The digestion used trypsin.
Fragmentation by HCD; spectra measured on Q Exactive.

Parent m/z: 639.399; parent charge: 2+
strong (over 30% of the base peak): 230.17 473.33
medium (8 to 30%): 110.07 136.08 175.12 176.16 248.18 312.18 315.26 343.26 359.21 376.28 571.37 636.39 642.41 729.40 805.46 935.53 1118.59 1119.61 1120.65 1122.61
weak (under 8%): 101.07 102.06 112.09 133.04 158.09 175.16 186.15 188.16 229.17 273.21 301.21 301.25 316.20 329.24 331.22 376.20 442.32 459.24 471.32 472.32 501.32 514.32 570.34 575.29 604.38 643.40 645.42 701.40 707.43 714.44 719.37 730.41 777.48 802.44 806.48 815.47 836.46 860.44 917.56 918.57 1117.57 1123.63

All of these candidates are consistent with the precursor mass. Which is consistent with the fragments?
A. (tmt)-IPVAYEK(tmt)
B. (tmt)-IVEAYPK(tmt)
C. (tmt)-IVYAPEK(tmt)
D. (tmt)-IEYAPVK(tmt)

B, which is (tmt)-IVEAYPK(tmt). Match counts for b and y ions: 3 for A, 11 for B, 5 for C and 3 for D.

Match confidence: 0.99
Marked peaks: 102.06: imm. E, 136.08: imm. Y, 230.17: tag ion, 315.26: a1, 343.26: b1, 376.28: y1, 442.32: b2, 473.33: y2, 571.37: b3, 636.39: y3, 642.41: b4, 707.43: y4, 777.48: a5, 805.46: b5, 836.46: y5, 935.53: y6